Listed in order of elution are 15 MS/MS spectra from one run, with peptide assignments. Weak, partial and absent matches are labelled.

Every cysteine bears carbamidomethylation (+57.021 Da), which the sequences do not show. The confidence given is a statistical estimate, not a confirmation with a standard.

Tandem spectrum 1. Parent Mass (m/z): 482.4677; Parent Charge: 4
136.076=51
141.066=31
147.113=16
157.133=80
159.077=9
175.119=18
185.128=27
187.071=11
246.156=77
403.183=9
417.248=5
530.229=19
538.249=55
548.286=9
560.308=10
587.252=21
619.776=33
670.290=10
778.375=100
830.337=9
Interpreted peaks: 175.119 is y_1 +R, 246.156 is y_2 +A, 538.249 is y_8^2+, 619.776 is y_9^2+ +Y, 530.229 is b_5, 587.252 is b_6 +G, 670.290 is b_7-H2O, 141.066 is int. GT-H2O, 159.077 is int. GT, 187.071 is int. DA, 136.076 is immonium Y
Assignment: NRSGDGTYNEWERDAR isolated at M+1 (strong)
Modified residues: none
Protein: Outer-membrane porin E (oprE, Q88R99)
Taxon: Pseudomonas putida
Precursor neutral mass: 1925.842 Da (M+1 peak)
Residues the ladder does not order: N1-D5, N9-D14

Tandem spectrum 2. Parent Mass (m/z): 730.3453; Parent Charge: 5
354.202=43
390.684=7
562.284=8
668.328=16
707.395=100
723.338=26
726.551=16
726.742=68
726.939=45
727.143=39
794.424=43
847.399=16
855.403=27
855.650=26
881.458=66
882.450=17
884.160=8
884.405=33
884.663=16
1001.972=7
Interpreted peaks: 707.395 is y_6, 354.202 is y_6^2+, 794.424 is y_7 +S, 881.458 is y_8 +S, 562.284 is y_11^2+ +GNA, 1001.972 is y_19^2+, 847.399 is y_23^3+, 390.684 is b_8^2+, 726.551 is prec-H2O^5+, 726.742 is prec-NH3^5+, 726.939 is prec-NH3^5+ 13C, 727.143 is prec-NH3^5+ 13C2
Assignment: LDGGKGHN(deam)GGGGVDFFKPHETTNAEGNASSPHNLAR isolated at M+1 (weak)
Precursor neutral mass: 3646.690 Da (M+1 peak)

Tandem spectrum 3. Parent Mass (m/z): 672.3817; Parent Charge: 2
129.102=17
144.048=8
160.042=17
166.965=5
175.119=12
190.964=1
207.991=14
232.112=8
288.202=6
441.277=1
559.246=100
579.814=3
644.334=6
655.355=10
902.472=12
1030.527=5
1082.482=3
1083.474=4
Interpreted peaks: 175.119 is y_1 +R, 288.202 is y_2 +L, 902.472 is y_8, 1030.527 is y_10 +GA, 579.814 is y_11^2+ +K, 441.277 is b_5
Assignment: ALKGAPVMATDLR isolated at M+1 (strong)
Modified residues: none
Protein: UDP-N-acetylglucosamine 1-carboxyvinyltransferase (murA, Q88P88)
Taxon: Pseudomonas putida
Precursor neutral mass: 1342.749 Da (M+1 peak)
Residues the ladder does not order: A1-L2, G4-A5, P6-D11

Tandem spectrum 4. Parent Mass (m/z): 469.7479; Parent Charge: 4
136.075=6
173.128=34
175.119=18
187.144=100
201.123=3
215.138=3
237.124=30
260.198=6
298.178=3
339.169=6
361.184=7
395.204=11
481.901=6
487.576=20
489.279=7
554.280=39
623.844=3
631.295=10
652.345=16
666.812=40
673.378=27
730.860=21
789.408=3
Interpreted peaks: 175.119 is y_1 +R, 361.184 is y_3 +GE, 489.279 is y_4 +K, 652.345 is y_5 +Y, 789.408 is y_6 +H, 395.204 is y_6^2+, 631.295 is y_10^2+, 666.812 is y_11^2+ +A, 730.860 is y_12^2+ +K, 487.576 is y_12^3+, 554.280 is y_14^3+ +SL, 215.138 is b_2 +TL, 187.144 is a_2, 173.128 is int. LS-CO, 201.123 is int. LS, 136.075 is immonium Y
Assignment: TLSLKADDLEHYKGER isolated at M+1 (strong); TLSLKGEDLEHYKGER isolated at M+1 (very weak)
More than one sequence is compatible with the scan.
Modified residues: none
Protein: DNA topoisomerase 4 subunit A (parC, Q88DB5)
Taxon: Pseudomonas putida
Precursor neutral mass: 1874.962 Da (M+1 peak)
Residues the ladder does not order: T1-L2, S3-L4, D7-E10, G14-E15

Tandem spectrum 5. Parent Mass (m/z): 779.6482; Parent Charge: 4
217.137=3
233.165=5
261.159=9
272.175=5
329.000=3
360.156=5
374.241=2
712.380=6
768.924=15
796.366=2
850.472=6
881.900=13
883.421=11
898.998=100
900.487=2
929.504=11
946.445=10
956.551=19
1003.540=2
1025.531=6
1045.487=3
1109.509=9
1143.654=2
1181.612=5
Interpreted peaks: 956.551 is y_9, 850.472 is y_16^2+, 929.504 is y_18^2+ +SA, 946.445 is b_9, 1109.509 is b_10 +Y
Assignment: TPGYLIDGEYFSASDLATKQPATAEALKR isolated at M+2 (weak)
Precursor neutral mass: 3114.564 Da (M+2 peak)

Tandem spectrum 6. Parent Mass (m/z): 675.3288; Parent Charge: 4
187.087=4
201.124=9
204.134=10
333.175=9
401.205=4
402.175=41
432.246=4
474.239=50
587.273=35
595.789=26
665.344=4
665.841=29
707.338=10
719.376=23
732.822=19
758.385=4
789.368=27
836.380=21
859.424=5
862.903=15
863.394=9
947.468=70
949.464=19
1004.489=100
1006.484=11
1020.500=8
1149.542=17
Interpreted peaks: 758.385 is y_6, 859.424 is y_7 +T, 732.822 is b_14^2+, 789.368 is b_15^2+ +L, 862.903 is b_16^2+ +F, 1004.489 is b_19-H2O^2+, 401.205 is int. SEAL
Assignment: AGQNRTPEGEHSEALFLTSSYVFR isolated at M+2 (weak)
Precursor neutral mass: 2697.286 Da (M+2 peak)

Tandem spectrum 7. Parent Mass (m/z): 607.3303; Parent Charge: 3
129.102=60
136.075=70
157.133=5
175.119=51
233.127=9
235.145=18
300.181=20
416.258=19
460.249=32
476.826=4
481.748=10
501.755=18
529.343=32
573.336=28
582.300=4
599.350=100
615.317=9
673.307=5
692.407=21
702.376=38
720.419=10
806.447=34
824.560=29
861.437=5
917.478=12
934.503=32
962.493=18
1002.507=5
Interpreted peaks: 175.119 is y_1 +R, 416.258 is y_3 +QL, 529.343 is y_4 +L, 692.407 is y_5 +Y, 806.447 is y_6 +N, 934.503 is y_7 +Q, 673.307 is b_6, 917.478 is y_7-NH3, 136.075 is immonium Y
Assignment: LSQQSELVQNYLQLR isolated at M+1 (very strong)
Modified residues: none
Protein: RND efflux transporter, outer membrane protein (PP_3582, Q88GY3)
Taxon: Pseudomonas putida
Precursor neutral mass: 1818.969 Da (M+1 peak)
Residues the ladder does not order: L1-E6, L7-V8, Q13-L14

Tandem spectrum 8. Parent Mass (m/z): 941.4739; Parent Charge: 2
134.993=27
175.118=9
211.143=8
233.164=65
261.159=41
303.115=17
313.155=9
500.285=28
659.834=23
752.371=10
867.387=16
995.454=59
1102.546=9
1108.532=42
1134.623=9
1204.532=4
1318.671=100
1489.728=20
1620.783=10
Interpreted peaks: 175.118 is y_1 +R, 752.371 is y_6, 867.387 is y_7 +D, 995.454 is y_8 +Q, 1108.532 is y_9 +I, 1318.671 is y_11 +PL, 659.834 is y_11^2+, 1489.728 is y_13 +GN, 1620.783 is y_14 +M, 261.159 is b_2 +FI, 233.164 is a_2, 211.143 is int. PL
Assignment: FIMGNPLIQDTFNTNR isolated at M+1 (weak); FIMGNPLLQDTFNTNR isolated at M+1 (weak)
The sequence fits with Ile and with Leu.
Precursor neutral mass: 1880.933 Da (M+1 peak)

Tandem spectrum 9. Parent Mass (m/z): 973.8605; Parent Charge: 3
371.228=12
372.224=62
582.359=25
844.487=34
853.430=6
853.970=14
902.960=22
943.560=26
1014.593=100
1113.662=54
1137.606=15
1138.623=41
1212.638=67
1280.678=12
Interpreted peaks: 844.487 is y_8, 943.560 is y_9 +V, 1014.593 is y_10 +A, 1113.662 is y_11 +V, 371.228 is b_4, 1212.638 is b_11, 902.960 is b_16^2+
Assignment: ISLGIKQLEDDPFSNFVAVNDKGAIVK isolated at M+2 (weak)
Precursor neutral mass: 2918.560 Da (M+2 peak)

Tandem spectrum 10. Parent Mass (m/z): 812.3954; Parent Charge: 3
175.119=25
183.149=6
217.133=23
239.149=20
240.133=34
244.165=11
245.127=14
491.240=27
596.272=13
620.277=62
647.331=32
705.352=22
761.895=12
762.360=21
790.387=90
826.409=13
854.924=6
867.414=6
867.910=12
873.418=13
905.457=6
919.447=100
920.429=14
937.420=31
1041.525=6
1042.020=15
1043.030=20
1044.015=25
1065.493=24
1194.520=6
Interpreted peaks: 175.119 is y_1 +R, 491.240 is y_4 +NMA, 620.277 is y_5 +E, 790.387 is y_7 +GI, 937.420 is y_8 +M(ox), 1065.493 is y_9 +Q, 1194.520 is y_10 +E, 873.418 is y_8-CH4SO, 867.414 is y_15-H2O^2+, 239.149 is b_2-H2O, 240.133 is b_2-NH3, 867.910 is y_15-H2O^2+ 13C
Assignment: QKPITDLLEMAEQM(ox)GIENMAR isolated at M+1 (strong)
Modified residues: oxidation on M14
Protein: Transcription termination factor Rho (rho, Q88CG7)
Taxon: Pseudomonas putida
Precursor neutral mass: 2434.164 Da (M+1 peak)
Residues the ladder does not order: Q1-A11, G15-I16, N18-A20

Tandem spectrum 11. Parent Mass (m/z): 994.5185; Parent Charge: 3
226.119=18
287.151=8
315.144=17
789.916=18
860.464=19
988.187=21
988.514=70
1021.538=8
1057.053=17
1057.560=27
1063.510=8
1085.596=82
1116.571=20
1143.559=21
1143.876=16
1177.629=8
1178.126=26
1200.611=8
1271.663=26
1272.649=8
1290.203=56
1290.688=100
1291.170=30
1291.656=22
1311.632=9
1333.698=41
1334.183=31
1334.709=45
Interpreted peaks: 1085.596 is y_10, 1200.611 is y_11 +D, 1271.663 is y_12 +A, 1021.538 is y_19^2+, 1057.053 is y_20^2+ +A, 1177.629 is y_22^2+ +LQ, 1290.203 is y_24^2+ +PQ, 1333.698 is y_25^2+ +S, 315.144 is b_2 +QW, 287.151 is a_2, 988.187 is prec-H2O^3+, 988.514 is prec-NH3^3+, 226.119 is int. PQ, 1057.560 is y_20^2+ 13C, 1178.126 is y_22^2+ 13C
Assignment: QWSPQLQALTDEALKADPNEVTSLGLR isolated at M+1 (strong)
Modified residues: none
Protein: Cytochrome c-type biogenesis protein (cycH, A0A140FWM3)
Taxon: Pseudomonas putida
Precursor neutral mass: 2980.534 Da (M+1 peak)
Residues the ladder does not order: Q1-W2, P4-Q5, L6-Q7, L9-K15, P18-R27

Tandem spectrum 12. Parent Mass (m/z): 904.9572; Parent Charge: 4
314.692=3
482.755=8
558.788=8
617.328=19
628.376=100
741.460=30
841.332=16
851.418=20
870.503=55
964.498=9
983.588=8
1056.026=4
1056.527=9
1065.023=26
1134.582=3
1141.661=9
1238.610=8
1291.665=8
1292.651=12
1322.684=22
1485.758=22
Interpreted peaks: 628.376 is y_6, 314.692 is y_6^2+, 741.460 is y_7 +L, 870.503 is y_8 +E, 983.588 is y_9 +I, 1141.661 is y_11 +GT, 1065.023 is y_21^2+, 851.418 is b_8, 964.498 is b_9 +L, 482.755 is b_9^2+, 1322.684 is b_13, 1485.758 is b_14 +Y, 1056.026 is y_21-H2O^2+, 1056.527 is y_21-NH3^2+, 1134.582 is b_11-H2O, 617.328 is b_12-H2O^2+
Assignment: VHSDGIELLSTVAYPEGGGQEADFGTIELPVGTVR isolated at M+3 (strong)
Modified residues: none
Protein: Synthetase (PP_1111, Q88NU3)
Taxon: Pseudomonas putida
Precursor neutral mass: 3615.800 Da (M+3 peak)
Residues the ladder does not order: V1-L8, S10-A13, P15-F24, G25-T26, P30-R35

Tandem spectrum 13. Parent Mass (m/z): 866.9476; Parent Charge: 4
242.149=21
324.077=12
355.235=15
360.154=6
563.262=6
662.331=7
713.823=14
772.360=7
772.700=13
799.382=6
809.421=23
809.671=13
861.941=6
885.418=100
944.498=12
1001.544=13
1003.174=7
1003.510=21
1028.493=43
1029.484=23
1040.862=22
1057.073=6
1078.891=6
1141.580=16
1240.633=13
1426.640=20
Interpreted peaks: 563.262 is y_5, 662.331 is y_6 +V, 799.382 is y_7 +H, 1028.493 is y_10 +GAT, 1141.580 is y_11 +L, 1040.862 is y_30^3+, 861.941 is prec-NH3^4+, 242.149 is int. LGA
Assignment: DLLNSGAVKVDGAVVDKDFMFVLGATHVCQAGK isolated at M+3 (weak)
Precursor neutral mass: 3463.761 Da (M+3 peak)

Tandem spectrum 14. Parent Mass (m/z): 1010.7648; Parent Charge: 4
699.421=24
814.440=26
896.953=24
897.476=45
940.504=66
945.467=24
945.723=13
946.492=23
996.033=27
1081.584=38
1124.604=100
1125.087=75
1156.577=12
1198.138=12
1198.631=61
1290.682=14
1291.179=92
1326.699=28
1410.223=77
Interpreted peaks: 814.440 is y_7, 896.953 is y_16^2+, 946.492 is y_17^2+ +V, 996.033 is y_18^2+ +V, 1124.604 is y_21^2+ +SGI, 1198.138 is y_22^2+ +F, 1290.682 is y_24^2+ +GQ, 1410.223 is y_27^2+ +PAA, 940.504 is y_27^3+, 1198.631 is y_22^2+ 13C, 1291.179 is y_24^2+ 13C
Assignment: LSM(ox)AGLEVDSVTPAAGQFSGIVVGEILATEQHPDADKLR isolated at M+2 (weak); LSM(ox)AGLEVDSVTPAAGQ(deam)FSGIVVGEILATEQHPDADKLR isolated at M+1 (very weak)
The 1 Da shift has two readings: isotope or deamidation.
Precursor neutral mass: 4039.030 Da (M+2 peak)

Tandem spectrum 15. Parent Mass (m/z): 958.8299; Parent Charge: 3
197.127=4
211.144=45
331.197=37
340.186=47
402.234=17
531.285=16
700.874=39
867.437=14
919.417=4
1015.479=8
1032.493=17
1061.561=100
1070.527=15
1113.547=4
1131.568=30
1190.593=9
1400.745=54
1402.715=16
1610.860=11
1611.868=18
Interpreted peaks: 331.197 is y_3 +PSK, 402.234 is y_4 +A, 1061.561 is y_10, 531.285 is y_10^2+, 1190.593 is y_11 +E, 1400.745 is y_13 +PL, 700.874 is y_13^2+, 919.417 is b_8, 1032.493 is b_9 +L, 1131.568 is b_10 +V, 1015.479 is b_9-NH3, 1113.547 is b_10-H2O, 211.144 is int. PL, 340.186 is int. PLE
Assignment: NAFTQIDELVMPLPLEPQGYTIAPSK isolated at M+2 (strong)
Modified residues: none
Protein: Glutarate 2-hydroxylase (glaH, Q88IU0)
Taxon: Pseudomonas putida
Precursor neutral mass: 2873.468 Da (M+2 peak)
Residues the ladder does not order: N1-E8, M11-L13, P14-L15, P17-I22, P24-K26

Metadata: The sample was obtained from Pseudomonas putida KT2440. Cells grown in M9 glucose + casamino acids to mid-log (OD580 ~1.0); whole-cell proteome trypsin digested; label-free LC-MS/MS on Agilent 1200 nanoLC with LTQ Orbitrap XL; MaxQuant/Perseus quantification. Sample details: strain: PaW85 (KT2440 isogenic); material: whole cells; genotype: truA deletion; medium: M9 glucose + casamino acids; time: mid-log phase. For digestion, trypsin was used. Spectra from LTQ Orbitrap XL.